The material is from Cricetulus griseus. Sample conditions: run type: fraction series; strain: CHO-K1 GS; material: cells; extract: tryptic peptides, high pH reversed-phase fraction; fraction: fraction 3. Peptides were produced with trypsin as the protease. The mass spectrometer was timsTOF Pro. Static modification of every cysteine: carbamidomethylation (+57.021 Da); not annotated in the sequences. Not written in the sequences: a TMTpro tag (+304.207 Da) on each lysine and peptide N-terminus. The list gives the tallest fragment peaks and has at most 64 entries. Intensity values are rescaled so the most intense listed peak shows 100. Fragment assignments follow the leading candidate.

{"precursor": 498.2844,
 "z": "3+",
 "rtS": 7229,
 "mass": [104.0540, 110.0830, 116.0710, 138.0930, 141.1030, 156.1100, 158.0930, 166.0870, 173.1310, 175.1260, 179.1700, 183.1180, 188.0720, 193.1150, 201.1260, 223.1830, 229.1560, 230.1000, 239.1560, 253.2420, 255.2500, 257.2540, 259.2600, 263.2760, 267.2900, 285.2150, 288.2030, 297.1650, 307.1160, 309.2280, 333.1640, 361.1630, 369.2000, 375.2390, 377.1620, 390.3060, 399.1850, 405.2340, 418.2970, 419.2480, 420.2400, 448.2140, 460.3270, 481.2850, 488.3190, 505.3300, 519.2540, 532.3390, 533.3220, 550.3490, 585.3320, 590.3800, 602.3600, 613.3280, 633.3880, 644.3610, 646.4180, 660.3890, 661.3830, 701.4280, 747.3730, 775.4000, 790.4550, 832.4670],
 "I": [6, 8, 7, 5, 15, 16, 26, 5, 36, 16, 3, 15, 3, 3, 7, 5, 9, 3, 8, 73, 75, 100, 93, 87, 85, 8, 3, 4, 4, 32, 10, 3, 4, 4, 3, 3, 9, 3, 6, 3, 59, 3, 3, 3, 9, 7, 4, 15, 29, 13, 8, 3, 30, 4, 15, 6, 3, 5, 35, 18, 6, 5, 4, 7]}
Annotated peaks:
m/z 104.05: immonium M
m/z 158.09: y1-NH3
m/z 288.20: y2
m/z 375.24: y3
m/z 420.24: b1
m/z 488.32: y4
m/z 505.33: a2
m/z 533.32: b2
m/z 585.33: y5-NH3
m/z 602.36: y5
m/z 633.39: a3
m/z 644.36: b3-NH3
m/z 661.38: b3
m/z 701.43: y6
m/z 775.40: b4-NH3
m/z 832.47: y7
Top candidate: DLQMVNISLR (prob. 0.99)
Modifications: only the fixed ones | Molecular formula: C58[13C]7H114N16[15N]2O19S | Calculated monoisotopic mass: 1491.8404 Da | Bonds covered: 8 of 9 | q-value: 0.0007 | Precursor neutral mass: 1491.831 Da | Residues whose order the peaks leave open: L9-R10